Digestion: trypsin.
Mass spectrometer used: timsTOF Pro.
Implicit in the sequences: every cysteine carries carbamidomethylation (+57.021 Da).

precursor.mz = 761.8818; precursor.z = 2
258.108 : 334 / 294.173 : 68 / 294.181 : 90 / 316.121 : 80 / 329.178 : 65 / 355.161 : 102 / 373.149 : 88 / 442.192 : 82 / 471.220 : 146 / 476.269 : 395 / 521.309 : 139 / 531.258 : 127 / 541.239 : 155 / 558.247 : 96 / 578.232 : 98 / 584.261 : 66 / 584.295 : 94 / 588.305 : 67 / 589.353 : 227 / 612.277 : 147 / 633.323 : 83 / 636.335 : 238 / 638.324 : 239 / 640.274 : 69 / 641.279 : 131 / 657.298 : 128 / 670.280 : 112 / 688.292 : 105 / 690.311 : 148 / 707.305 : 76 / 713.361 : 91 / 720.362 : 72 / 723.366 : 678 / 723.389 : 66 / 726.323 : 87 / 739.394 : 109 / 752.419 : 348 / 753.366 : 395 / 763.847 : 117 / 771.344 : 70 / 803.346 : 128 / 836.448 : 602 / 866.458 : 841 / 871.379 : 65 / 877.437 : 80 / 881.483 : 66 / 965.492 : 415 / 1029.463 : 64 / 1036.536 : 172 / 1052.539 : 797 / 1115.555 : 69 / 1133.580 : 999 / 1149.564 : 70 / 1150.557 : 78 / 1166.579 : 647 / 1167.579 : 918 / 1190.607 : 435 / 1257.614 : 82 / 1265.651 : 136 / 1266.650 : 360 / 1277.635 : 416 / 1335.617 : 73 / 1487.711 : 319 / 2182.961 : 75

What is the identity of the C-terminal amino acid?
Lysine [K].

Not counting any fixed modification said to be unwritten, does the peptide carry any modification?
Nope.

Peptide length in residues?
13 residues long.

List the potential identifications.
1. DAAVNWNYLSEIK, confident

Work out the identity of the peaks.
258.108  b3
471.220  b5
476.269  y4
578.232  int. NWNY
589.353  y5
633.323  y10^2
640.274  b6-NH3
657.298  b6
752.419  y6
753.366  precursor-NH3^2
771.344  b7
866.458  y7
1029.463  b9-H2O
1052.539  y8
1149.564  y9-NH3
1150.557  y9-NH3 isotope
1166.579  y9
1167.579  y9 isotope
1265.651  y10

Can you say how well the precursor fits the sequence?
Since the calculated m/z is 761.8805, the error works out to +1.8 ppm.

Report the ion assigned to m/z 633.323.
The peak at m/z 633.323 is the ion y10^2, which here means the last 10 residues (VNWNYLSEIK), charge 2+.

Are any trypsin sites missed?
No, none.

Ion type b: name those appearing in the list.
b3, b5, b6 and b7.